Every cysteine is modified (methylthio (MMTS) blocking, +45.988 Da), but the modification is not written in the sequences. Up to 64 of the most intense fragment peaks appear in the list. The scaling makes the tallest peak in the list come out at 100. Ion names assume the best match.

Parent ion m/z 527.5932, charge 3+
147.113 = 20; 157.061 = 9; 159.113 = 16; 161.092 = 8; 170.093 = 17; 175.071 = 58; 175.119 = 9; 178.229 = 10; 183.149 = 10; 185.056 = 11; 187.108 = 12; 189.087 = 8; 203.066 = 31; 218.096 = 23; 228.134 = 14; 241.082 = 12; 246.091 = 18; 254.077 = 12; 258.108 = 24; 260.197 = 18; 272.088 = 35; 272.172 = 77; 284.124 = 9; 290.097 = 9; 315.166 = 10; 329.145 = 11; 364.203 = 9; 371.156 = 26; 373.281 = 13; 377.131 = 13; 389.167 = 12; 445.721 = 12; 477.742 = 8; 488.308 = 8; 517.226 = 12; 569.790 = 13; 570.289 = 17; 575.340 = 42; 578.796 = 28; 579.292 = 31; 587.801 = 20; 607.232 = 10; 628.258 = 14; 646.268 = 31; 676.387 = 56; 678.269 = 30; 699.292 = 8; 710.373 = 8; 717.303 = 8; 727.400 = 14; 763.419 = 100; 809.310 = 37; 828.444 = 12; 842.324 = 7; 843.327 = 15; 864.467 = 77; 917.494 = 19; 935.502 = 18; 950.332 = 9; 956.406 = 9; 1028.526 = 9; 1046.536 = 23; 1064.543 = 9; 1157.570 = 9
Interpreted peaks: y1 at 147.11; internal-SV-CO at 159.11; internal-TS-CO at 161.09; a2 at 175.07; b2-H2O at 185.06; internal-SV at 187.11; internal-TS at 189.09; b2 at 203.07; internal-VQ at 228.13; internal-QE at 258.11; y2 at 260.20; b3-H2O at 272.09; b3 at 290.10; internal-SVQ at 315.17; internal-QEA at 329.15; b4-H2O at 371.16; y3 at 373.28; b4 at 389.17; y4 at 488.31; b5 at 517.23; y5 at 575.34; y11-H2O^2+ at 587.80; b6-H2O at 628.26; b6 at 646.27; y6 at 676.39; b7-H2O at 699.29; b7 at 717.30; y7 at 763.42; y8 at 864.47; y9-H2O at 917.49; y9 at 935.50; y10-H2O at 1046.54; y10 at 1064.54
Best hit: DSSVQEATSTSDILK
Chance of being right: 0.99
Mods: none | Molecular formula: C64H109N17O29 | Error: +0.0 ppm | Cleavages seen: 13 of 14 | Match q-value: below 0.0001 | Protein: Serine/arginine repetitive matrix protein 1 (Srrm1, Q52KI8) | Protein positions: 232-246 | Species: Mus musculus | Measured neutral mass: 1579.758 Da
Apparently also in the isolation window: NMMAACDPR, 2+, precursor 527.70. Ions: y1 at 175.12; b2 at 246.09; y2 at 272.17; b3 at 377.13; y5 at 607.23; y6 at 678.27; y7 at 809.31

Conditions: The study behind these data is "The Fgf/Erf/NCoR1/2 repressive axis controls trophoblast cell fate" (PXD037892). The sample under study is from Mus musculus. Experimental condition: strain: TSGFP trophoblast stem cell line; material: trophoblast stem cells; genotype: Tbl1x-3xFlag overexpression; treatment: PD0325901; dose: 3 µM; extract: anti-FLAG co-immunoprecipitation of nuclear extract, on-bead digest; method: Orbitrap Fusion Lumos. Proteolysis was carried out with trypsin. These are HCD spectra.